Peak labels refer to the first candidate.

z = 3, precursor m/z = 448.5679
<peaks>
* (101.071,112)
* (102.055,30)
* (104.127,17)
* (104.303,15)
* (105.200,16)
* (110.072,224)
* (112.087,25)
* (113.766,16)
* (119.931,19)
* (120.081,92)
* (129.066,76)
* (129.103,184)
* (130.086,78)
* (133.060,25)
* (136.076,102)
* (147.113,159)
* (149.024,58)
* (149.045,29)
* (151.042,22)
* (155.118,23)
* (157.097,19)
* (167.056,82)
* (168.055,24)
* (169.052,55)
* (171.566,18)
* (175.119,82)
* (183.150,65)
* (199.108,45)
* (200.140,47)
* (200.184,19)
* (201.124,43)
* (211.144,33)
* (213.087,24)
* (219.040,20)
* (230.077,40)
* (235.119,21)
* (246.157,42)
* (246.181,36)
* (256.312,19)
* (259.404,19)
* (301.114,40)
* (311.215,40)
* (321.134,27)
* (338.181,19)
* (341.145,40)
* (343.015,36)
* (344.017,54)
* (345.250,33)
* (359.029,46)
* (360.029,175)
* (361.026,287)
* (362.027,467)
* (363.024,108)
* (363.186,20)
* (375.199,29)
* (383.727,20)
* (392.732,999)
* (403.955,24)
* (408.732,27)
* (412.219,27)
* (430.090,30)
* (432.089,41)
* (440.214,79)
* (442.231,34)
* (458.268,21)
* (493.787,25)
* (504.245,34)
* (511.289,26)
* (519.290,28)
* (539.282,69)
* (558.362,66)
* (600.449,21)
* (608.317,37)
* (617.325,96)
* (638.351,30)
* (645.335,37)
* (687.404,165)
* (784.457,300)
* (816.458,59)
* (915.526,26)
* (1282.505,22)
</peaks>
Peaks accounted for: 175.119 y1 +R | 246.157 y2 +A | 375.199 y3 +E | 504.245 y4 +E | 617.325 y5 +L | 816.458 y7 +AK | 408.732 y7++ | 915.526 y8 +V | 458.268 y8++ | 493.787 y9++ +A | 608.317 y11++ +ND | 129.066 b2 +GA | 412.219 b9-NH3++ | 101.071 a2 | 102.055 imm(E) | 112.087 imm(R-NH3)
Peptide call: GANDAVAKLEEAR
Chance of being right: 0.90
Close rivals: none
Monoisotopic mass: 1342.6841 Da
Share of listed intensity explained: 13%
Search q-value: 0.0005
Protein's organism: Mycobacterium tuberculosis
Precursor neutral mass: 1342.682 Da
Order not shown by the fragments: G1-A2, N3-D4, A7-K8

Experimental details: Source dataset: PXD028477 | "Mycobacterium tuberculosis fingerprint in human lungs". The study's record names Homo sapiens and Mycobacterium tuberculosis H37Rv. Enzyme used for proteolysis: trypsin. Instrument: Q Exactive HF-X.